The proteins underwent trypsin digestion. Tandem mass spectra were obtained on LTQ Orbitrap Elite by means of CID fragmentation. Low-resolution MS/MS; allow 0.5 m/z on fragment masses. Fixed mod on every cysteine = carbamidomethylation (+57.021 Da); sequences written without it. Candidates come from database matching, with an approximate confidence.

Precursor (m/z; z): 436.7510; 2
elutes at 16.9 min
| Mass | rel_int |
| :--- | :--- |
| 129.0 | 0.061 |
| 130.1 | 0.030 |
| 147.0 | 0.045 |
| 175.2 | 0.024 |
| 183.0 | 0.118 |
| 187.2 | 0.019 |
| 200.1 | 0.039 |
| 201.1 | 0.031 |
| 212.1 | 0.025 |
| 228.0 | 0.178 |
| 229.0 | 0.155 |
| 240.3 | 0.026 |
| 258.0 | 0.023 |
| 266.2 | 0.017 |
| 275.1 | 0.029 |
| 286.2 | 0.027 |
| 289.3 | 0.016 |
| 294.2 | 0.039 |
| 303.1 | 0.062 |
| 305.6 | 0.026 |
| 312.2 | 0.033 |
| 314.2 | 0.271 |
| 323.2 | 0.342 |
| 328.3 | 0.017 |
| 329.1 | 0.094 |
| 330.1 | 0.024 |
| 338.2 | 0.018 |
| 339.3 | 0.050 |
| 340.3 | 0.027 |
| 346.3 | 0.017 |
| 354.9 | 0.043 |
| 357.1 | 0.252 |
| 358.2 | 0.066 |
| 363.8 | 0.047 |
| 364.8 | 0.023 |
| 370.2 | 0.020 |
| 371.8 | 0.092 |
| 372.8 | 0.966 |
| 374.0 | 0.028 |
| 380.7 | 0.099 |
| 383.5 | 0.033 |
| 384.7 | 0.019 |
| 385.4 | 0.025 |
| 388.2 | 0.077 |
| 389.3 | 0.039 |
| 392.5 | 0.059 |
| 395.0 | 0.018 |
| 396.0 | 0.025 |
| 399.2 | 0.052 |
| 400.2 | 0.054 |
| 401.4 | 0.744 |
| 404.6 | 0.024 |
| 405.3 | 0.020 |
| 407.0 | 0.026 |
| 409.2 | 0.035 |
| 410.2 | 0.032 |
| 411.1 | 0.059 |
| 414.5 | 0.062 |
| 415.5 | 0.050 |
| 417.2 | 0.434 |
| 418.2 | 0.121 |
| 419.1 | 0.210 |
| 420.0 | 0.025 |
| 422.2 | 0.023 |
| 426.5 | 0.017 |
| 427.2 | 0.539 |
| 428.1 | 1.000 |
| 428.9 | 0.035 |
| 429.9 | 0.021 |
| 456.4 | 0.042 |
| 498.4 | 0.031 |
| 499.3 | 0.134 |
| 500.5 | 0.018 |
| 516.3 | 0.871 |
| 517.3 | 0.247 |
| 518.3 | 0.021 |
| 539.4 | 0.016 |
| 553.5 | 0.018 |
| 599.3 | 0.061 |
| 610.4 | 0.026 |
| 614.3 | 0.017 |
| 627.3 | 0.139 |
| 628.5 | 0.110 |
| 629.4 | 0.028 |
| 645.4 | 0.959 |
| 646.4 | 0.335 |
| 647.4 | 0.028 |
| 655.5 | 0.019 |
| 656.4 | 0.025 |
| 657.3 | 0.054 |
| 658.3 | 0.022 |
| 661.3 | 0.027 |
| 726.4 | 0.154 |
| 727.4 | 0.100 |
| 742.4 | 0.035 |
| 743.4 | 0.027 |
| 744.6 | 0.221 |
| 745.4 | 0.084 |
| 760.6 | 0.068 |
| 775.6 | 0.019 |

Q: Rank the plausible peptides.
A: AGVEVNRK
Confidence in the match: 0.99
Other contenders: n/a

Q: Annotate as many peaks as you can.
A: 428.1 p-H2O++, 372.8 y6++, 645.4 y5, 516.3 y4, 401.4 y7++, 417.2 y3, 323.2 y5++, 646.4 y5 isotope, 314.2 y5-H2O++, 357.1 b4, 517.3 y4 isotope, 744.6 y6, 228.0 b3, 726.4 b7, 627.3 y5-H2O, 499.3 y4-NH3, 418.2 y3 isotope, 745.4 y6 isotope, 358.2 b4 isotope, 303.1 y2, 400.2 y3-NH3, 399.2 y3-H2O, 147.0 y1, 286.2 y2-NH3